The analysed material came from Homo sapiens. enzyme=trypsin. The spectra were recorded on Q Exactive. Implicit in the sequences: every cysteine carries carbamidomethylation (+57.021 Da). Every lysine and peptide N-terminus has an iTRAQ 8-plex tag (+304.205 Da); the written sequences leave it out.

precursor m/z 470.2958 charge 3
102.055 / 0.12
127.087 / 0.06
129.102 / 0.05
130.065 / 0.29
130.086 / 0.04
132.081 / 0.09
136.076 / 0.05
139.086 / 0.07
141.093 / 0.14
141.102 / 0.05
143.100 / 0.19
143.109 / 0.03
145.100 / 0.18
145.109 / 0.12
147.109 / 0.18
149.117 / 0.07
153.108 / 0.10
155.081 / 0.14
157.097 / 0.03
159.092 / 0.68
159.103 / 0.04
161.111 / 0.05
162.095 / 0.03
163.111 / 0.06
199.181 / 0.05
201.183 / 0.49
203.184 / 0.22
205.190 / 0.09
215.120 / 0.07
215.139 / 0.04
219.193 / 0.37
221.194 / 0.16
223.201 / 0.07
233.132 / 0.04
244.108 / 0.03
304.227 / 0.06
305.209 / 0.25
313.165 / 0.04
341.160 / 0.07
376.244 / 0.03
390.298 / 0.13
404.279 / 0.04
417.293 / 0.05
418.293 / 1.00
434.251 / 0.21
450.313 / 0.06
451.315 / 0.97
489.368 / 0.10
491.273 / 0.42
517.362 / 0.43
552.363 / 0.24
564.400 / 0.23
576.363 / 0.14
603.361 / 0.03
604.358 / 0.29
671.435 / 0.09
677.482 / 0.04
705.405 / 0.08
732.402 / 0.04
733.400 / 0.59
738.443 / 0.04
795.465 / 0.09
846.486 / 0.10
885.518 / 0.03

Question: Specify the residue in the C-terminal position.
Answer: K, that is, lysine.

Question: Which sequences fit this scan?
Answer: LVPGWTK
Chance of being right: 99%

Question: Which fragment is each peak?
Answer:
y_1: 451.315
y_2: 552.363
y_3: 738.443
y_4: 795.465
b_1: 418.293
b_2: 517.362
b_4: 671.435
a_1: 390.298
a_2: 489.368
int(PGW): 341.160
W immonium: 159.092
intact tag: 305.209

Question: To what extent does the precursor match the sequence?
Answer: The theoretical m/z is 470.2973, which gives an error of -3.1 ppm.

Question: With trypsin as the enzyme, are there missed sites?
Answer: None.

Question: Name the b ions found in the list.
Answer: b1, b2 and b4.